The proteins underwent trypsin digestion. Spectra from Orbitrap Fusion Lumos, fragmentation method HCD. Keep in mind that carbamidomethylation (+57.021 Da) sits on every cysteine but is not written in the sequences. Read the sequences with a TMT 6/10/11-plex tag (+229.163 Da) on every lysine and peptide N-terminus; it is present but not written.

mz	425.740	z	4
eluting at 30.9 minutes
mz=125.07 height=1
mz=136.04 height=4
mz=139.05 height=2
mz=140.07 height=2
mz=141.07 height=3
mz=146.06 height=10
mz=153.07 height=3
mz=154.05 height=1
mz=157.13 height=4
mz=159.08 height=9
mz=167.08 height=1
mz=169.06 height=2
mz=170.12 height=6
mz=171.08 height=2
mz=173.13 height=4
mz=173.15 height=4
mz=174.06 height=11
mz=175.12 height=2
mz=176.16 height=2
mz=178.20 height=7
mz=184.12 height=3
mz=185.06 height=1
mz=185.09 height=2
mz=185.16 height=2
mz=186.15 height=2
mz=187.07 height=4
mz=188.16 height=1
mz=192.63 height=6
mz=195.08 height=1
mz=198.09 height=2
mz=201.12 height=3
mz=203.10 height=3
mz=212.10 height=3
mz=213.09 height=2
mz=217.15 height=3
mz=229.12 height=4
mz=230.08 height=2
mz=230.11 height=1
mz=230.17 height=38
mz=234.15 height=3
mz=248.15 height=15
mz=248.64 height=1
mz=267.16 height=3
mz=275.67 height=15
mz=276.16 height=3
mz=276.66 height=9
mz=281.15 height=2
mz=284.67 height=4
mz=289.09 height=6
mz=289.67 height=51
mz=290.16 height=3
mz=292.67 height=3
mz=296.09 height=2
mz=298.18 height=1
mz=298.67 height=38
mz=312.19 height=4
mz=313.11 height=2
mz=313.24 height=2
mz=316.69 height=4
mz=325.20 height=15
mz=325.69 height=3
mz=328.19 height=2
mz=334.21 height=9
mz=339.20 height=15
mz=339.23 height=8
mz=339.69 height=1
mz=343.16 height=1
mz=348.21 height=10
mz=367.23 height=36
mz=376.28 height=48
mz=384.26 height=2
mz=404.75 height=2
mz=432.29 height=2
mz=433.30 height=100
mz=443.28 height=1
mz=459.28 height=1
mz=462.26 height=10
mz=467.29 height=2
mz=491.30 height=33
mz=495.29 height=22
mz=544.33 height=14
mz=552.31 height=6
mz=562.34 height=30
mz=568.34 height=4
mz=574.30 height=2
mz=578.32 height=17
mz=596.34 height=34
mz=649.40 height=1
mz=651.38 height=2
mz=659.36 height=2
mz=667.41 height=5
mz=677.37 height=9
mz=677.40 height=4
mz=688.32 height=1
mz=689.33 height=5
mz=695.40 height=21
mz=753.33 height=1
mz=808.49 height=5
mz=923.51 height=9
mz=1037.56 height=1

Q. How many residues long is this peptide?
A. The peptide is 11 residues long.

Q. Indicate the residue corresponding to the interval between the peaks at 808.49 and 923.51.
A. Peak-to-peak difference 115.02; matches aspartate (D), residue mass 115.03.

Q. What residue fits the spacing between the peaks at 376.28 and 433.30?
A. The peaks are 57.02 apart, matching glycine (G) with residue mass 57.02.

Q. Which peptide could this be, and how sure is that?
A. HQTVLDNTEGK
Est. probability: 0.99

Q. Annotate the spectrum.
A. 159.08 is int EG-CO | 169.06 is int EG-H2O | 173.13 is int TV-CO | 184.12 is b1++ | 187.07 is int EG | 201.12 is int TV | 212.10 is int QT-H2O | 217.15 is y2++ | 229.12 is int LD | 230.08 is int DN | 230.11 is int QT | 230.17 is tag ion | 248.15 is b2++ | 289.67 is b3-H2O++ | 290.16 is b3-NH3++ | 298.67 is b3++ | 328.19 is int VLD | 339.20 is b4-H2O++ | 339.23 is a1+ | 339.69 is b4-NH3++ | 343.16 is int LDN | 348.21 is b4++ | 367.23 is b1+ | 376.28 is y1+ | 404.75 is b5++ | 433.30 is y2+ | 462.26 is b6++ | 467.29 is a2+ | 495.29 is b2+ | 544.33 is y3-H2O+ | 562.34 is y3+ | 568.34 is a3+ | 578.32 is b3-H2O+ | 596.34 is b3+ | 667.41 is a4+ | 677.40 is b4-H2O+ | 695.40 is b4+ | 808.49 is b5+ | 923.51 is b6+ | 1037.56 is b7+

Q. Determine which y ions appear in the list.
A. y1, y2 and y3.

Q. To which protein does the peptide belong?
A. Serotransferrin (Tf, Q921I1), residues 555 to 565; number of other genes with the same peptide: 1.

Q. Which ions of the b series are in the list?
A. b1, b2, b3, b4, b5, b6 and b7.